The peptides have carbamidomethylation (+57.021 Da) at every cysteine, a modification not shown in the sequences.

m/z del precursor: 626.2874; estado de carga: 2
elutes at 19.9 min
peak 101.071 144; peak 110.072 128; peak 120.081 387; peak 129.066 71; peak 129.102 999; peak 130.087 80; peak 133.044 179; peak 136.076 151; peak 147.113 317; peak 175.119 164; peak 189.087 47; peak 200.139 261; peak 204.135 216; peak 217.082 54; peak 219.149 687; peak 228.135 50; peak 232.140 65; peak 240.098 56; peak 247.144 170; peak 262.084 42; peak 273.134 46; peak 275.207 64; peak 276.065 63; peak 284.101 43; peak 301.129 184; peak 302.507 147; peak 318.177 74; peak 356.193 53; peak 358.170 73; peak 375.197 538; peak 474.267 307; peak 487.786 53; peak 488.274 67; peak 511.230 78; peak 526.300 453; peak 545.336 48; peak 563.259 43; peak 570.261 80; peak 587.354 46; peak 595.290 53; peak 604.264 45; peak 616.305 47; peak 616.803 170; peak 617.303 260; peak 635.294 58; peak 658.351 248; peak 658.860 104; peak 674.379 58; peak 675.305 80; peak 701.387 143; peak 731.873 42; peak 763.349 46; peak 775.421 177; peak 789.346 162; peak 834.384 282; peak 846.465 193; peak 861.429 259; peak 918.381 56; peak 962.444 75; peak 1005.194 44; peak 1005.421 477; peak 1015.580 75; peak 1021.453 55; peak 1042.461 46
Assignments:
175.119	y1 +R
232.140	y2 +G
604.264	y5 +ENE
675.305	y6 +A
789.346	y7 +N
918.381	y8 +E
1005.421	y9 +S
247.144	b2 +FV
219.149	a2
120.081	F immonium
Interpretation: FVSENAENEGR
Est. probability: 90%
Mods: none
Elemental formula: C51H78N16O21
Calculated mass: 1250.5527 Da
Intensity explained: 23%
Bonds covered: 7 of 10
Measured neutral mass: 1250.560 Da
Another precursor seems to contribute: AGTCCNIVGNGK, 2+, precursor 625.78. Ions: b2 129.066, y1 147.113, y2 204.135, y3 318.177, y4 375.197, y5 474.267, y6 587.354, y7 701.387, y9 1021.453

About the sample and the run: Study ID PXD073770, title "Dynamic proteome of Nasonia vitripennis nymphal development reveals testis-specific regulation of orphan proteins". The sample analysed here came from Nasonia vitripennis. Protein cleavage by trypsin. Acquired on Q Exactive HF.